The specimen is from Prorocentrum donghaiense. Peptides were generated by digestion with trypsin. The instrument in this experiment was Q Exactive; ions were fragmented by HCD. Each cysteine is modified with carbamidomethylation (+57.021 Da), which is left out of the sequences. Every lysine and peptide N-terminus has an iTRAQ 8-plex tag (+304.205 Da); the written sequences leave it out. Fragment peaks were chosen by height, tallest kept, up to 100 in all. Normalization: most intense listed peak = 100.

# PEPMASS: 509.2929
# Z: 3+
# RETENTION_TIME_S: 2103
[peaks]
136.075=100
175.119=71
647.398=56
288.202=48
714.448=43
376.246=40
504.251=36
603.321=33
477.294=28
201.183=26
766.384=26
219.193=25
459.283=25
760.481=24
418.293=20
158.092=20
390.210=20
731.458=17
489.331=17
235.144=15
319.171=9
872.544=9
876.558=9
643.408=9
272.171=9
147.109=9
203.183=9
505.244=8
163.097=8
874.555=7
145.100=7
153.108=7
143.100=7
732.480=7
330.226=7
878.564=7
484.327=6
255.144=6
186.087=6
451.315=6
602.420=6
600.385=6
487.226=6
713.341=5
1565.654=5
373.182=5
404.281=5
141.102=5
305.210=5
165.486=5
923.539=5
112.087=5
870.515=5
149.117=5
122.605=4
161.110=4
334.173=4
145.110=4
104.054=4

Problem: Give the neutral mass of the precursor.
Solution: It is 1524.857 Da, since (m/z − 1.00728) × 3 gives that value.

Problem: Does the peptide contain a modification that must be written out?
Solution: No modification to report.

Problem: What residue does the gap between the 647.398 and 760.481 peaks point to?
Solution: The distance between the peaks is 113.083, which fits the residue mass of leucine or isoleucine (L/I), 113.084.

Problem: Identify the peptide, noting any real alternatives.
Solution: ATLGLYVNAGSR (0.99)

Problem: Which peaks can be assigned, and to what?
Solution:
mz,ion
136.075,imm Y
175.119,y1
647.398,b4
376.246,b1
504.251,y5
603.321,y6
477.294,b2
766.384,y7
459.283,b2-H2O
760.481,b5
158.092,y1-NH3
390.210,y4
319.171,y3
186.087,internal NA
487.226,y5-NH3
373.182,y4-NH3
305.210,tag ion
923.539,b6
112.087,imm R-NH3
334.173,internal GLY

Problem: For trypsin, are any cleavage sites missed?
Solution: Missed cleavages: none.

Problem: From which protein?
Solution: Mitochondrial-processing peptidase subunit alpha (PCOR1329_LOCUS22030, A0ABN9RM74, Prorocentrum cordatum), residues 22 to 33.

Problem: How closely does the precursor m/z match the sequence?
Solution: The calculated value is m/z 509.2928, and the resulting error is +0.1 ppm.

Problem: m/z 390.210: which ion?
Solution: Peak m/z 390.210 -> y4: the last 4 residues (AGSR), charge 1+.